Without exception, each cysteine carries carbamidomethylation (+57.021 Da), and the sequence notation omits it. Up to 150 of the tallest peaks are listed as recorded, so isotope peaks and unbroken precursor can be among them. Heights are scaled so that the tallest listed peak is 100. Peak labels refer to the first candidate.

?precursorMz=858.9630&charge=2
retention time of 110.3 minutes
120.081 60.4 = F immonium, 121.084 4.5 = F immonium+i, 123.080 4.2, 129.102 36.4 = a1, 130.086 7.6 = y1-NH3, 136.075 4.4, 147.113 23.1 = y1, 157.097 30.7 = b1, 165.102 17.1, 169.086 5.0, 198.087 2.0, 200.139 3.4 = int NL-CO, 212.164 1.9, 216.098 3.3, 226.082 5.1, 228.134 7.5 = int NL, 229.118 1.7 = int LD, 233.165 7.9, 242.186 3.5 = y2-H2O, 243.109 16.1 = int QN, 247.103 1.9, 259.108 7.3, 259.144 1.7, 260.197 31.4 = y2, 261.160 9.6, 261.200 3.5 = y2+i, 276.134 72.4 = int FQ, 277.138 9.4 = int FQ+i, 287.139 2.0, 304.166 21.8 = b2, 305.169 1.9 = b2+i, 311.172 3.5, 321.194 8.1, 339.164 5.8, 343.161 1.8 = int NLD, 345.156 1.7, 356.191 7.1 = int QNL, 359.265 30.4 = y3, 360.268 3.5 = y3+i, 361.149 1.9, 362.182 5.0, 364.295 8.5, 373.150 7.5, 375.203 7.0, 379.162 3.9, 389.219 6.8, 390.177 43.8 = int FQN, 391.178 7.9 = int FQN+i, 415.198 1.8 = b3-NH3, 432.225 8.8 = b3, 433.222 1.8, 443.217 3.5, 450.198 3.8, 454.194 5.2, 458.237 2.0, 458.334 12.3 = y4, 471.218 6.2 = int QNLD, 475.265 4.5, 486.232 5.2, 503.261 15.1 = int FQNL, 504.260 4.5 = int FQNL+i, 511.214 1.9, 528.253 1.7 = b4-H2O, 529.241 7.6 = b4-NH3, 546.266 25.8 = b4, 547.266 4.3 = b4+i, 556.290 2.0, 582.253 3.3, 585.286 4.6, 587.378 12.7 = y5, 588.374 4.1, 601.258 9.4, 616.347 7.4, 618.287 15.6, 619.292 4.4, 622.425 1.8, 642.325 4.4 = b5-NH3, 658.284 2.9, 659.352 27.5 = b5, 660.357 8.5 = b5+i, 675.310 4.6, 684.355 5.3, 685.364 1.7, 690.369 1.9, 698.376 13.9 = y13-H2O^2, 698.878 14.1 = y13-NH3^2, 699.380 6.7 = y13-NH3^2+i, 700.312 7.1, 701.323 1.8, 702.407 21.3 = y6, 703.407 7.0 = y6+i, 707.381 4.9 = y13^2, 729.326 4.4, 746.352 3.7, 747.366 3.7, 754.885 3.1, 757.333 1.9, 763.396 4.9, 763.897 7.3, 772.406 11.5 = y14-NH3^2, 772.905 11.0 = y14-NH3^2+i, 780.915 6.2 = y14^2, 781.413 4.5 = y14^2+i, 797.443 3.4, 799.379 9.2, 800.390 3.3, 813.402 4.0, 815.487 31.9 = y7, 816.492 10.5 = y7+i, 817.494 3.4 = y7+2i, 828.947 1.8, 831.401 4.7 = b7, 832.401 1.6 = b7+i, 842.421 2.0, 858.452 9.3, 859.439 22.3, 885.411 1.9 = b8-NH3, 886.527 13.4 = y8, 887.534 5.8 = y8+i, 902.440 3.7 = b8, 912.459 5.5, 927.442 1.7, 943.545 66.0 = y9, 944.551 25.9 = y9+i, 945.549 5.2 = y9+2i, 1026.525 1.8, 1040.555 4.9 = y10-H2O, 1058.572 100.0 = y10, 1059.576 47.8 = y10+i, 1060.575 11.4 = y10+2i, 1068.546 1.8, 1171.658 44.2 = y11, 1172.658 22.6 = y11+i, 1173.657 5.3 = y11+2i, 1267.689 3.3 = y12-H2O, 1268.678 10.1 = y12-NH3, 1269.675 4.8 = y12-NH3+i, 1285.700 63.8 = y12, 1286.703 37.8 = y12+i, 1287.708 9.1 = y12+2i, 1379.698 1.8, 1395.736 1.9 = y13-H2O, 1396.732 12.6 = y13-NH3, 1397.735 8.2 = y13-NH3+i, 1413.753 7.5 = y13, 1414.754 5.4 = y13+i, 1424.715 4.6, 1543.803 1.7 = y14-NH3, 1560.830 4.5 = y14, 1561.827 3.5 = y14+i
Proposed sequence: (+43.01)-IFQNLDGALDEVVLK
Est. probability: 99%
PTMs: carbamylation on the N-terminus | Elemental formula: C77H125N19O25 | Calculated mass: 1715.9094 Da | Bond coverage: 14 of 14 | Source protein: Procollagen-lysine,2-oxoglutarate 5-dioxygenase 1 (PLOD1, Q02809) | Measured neutral mass: 1715.911 Da

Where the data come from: The sample was prepared from Homo sapiens. Conditions of this sample: strain: U2OS; extract: His10-SUMO-2 conjugate purification (denaturing). Digest: trypsin. Tandem mass spectra were obtained by HCD.